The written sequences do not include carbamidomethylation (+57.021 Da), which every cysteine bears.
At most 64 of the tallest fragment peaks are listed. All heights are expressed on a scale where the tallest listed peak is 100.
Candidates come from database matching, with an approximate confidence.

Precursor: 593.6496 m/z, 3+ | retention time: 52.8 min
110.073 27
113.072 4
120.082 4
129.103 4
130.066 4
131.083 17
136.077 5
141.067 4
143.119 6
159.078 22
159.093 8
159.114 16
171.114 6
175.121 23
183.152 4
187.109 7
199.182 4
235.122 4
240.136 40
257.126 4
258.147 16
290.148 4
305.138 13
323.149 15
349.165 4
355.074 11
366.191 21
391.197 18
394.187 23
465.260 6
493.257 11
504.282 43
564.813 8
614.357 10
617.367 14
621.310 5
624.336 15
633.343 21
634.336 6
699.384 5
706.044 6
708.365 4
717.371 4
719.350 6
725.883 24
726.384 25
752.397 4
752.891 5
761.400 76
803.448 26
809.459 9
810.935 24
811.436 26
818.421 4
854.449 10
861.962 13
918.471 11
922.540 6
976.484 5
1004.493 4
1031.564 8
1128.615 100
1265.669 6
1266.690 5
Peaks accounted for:
Imm-H	110.07
a2	131.08
b2-H2O	141.07
internal VA-CO	143.12
b2	159.08
Imm-W	159.09
internal SV-CO	159.11
internal VA	171.11
y1	175.12
internal SV	187.11
internal HP	235.12
b3-H2O	240.14
internal AGQ	257.13
b3	258.15
y2	290.15
internal GQH	323.15
y3	391.20
internal AGQH	394.19
y4	504.28
y9++	564.81
y5	617.37
y10-H2O++	624.34
y10++	633.34
y12-NH3++	717.37
y12++	725.88
y12++ isotope	726.38
y13-H2O++	752.40
y13-NH3++	752.89
y13++	761.40
y6	803.45
y14++	810.94
y14++ isotope	811.44
y15++	854.45
y7	918.47
b10	976.48
y8	1031.56
y9	1128.62
y10	1265.67
Rank 1: ASVAGQHPLDWLLTDR (0.99)
Modifications: none | Molecular formula: C79H123N23O24 | Monoisotopic mass: 1777.9111 Da | Bond coverage: 14 of 15 | Neutral mass: 1777.927 Da

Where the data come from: The biological source of the sample is Homo sapiens. The experiment used HCD for fragmentation.